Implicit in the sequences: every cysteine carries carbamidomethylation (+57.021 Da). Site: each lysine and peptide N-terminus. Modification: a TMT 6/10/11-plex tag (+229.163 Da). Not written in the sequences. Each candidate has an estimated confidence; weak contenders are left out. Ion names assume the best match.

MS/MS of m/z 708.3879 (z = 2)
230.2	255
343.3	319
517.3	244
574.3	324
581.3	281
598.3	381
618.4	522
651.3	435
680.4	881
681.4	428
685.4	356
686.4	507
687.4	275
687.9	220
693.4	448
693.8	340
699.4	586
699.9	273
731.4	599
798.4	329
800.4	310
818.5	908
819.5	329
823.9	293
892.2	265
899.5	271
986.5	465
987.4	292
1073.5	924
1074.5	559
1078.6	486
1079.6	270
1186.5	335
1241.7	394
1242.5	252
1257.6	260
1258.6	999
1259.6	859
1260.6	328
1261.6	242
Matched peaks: 598.3: y4, 685.4: y5 +S, 798.4: y6 +I, 899.5: y7 +T, 986.5: y8 +S, 1073.5: y9 +S, 343.3: b1 +L, 517.3: b3 +SS, 618.4: b4 +T, 731.4: b5 +I, 818.5: b6 +S, 1078.6: b8 +PY, 1241.7: b9 +Y, 581.3: y4-NH3, 699.4: prec-H2O^2, 819.5: b6+i, 987.4: y8+i, 1074.5: y9+i, 1079.6: b8+i, 1242.5: b9+i
Peptide: LSSTISPYYR, probability 99%
PTMs: only the fixed ones
Calculated mass: 1414.7659 Da
Bond coverage: 8 of 9
Measured neutral mass: 1414.761 Da
Termini: one end was not made by the enzyme
Order taken from the database: P7-Y8

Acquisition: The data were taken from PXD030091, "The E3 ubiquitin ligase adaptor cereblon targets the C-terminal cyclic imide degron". The study covers Homo sapiens and Bos taurus. Recorded for this sample: material: eye lens; extract: tryptic peptides, high-pH reversed-phase fraction; fraction: 4. Proteins were subjected to digestion with trypsin. Instrument: Orbitrap Fusion Lumos (fragmentation by CID). Fragments were measured at unit resolution, so match them within 0.5 m/z.